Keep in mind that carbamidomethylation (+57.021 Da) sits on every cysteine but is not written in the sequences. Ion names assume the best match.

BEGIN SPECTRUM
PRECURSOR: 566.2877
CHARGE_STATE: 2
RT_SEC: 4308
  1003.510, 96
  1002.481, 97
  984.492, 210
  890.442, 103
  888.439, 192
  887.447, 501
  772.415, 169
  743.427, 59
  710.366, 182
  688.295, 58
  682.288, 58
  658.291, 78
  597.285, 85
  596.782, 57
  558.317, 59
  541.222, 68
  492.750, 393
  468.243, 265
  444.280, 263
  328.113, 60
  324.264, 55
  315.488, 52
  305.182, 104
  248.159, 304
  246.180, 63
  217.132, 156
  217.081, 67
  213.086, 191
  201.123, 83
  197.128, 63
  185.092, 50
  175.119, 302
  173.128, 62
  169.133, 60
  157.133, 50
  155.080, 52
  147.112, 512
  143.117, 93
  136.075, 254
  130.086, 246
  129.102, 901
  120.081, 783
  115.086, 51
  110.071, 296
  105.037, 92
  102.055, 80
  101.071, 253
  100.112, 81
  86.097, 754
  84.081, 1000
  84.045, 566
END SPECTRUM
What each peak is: imm. K-NH3 = 84.081, y1-H2O = 129.102, imm. F = 120.081, y1 = 147.112, y8 = 887.447, y9 2+ = 492.750, y2 = 248.159, y4 = 444.280, y1-NH3 = 130.086, y9 = 984.492, y7 = 772.415, a2 = 217.132, PDDVN internal = 541.222, PDD internal = 328.113, y5 = 558.317, b6 = 688.295
Peptide call: FPDDVNPVTK 99%
Modified residues: none
Elemental formula: C51H78N12O17
Calculated mass: 1130.5608 Da
Error: +0.1 ppm
Share of listed intensity explained: 53%
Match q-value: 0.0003
Order not fixed by the main ion series: D4-V5, P7-V8

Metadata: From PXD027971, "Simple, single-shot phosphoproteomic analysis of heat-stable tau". Organisms in this study: Macaca mulatta and Rattus norvegicus. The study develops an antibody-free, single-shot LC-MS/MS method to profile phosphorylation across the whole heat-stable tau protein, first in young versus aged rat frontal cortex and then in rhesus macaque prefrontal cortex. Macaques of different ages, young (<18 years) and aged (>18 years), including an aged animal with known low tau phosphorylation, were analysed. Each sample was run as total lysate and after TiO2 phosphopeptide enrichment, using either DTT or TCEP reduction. The enzyme used for digestion was trypsin. Run on Q Exactive.